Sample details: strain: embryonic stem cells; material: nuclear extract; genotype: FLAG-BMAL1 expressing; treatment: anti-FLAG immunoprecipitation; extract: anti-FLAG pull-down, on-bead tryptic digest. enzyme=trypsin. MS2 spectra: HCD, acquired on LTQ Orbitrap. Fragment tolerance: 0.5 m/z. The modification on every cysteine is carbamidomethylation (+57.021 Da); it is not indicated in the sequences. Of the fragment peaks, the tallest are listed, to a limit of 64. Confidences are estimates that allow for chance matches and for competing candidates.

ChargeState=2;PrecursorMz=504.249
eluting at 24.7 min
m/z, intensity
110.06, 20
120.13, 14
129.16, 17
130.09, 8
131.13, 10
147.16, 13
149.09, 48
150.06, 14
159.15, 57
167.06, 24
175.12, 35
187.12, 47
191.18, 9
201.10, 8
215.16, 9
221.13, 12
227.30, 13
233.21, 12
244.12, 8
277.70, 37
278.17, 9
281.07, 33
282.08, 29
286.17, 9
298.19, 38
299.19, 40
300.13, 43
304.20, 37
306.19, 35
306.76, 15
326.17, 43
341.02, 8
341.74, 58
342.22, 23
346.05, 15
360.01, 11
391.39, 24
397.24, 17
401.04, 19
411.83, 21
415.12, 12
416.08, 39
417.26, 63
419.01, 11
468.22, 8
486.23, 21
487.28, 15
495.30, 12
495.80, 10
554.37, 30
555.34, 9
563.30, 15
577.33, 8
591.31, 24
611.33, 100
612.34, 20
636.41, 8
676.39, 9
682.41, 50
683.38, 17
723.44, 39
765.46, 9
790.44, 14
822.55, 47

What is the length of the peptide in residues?
A total of 9 residues.

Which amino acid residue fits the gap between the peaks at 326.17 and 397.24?
Difference 71.07, in line with alanine (A) (residue mass 71.04).

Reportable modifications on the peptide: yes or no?
Reportable modification: yes; cyclisation to pyroglutamate on the N-terminus.

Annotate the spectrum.
* 175.12 = y1+ +R
* 304.20 = y2+ +E
* 417.26 = y3+ +I
* 554.37 = y4+ +H
* 277.70 = y4++
* 611.33 = y5+ +G
* 306.19 = y5++
* 682.41 = y6+ +A
* 341.74 = y6++
* 391.39 = y7++ +V
* 326.17 = b3+ +(pyro)-QDV
* 397.24 = b4+ +A
* 591.31 = b6+ +GH
* 286.17 = y2-H2O+
* 298.19 = a3+
* 563.30 = a6+
* 676.39 = a7+
* 495.30 = prec-H2O++
* 110.06 = immonium H
* 555.34 = y4+ isotope
* 612.34 = y5+ isotope
* 683.38 = y6+ isotope

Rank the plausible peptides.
{"(pyro)-QDVAGHIER": 0.99}

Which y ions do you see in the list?
y1, y2, y3, y4, y5, y6 and y7.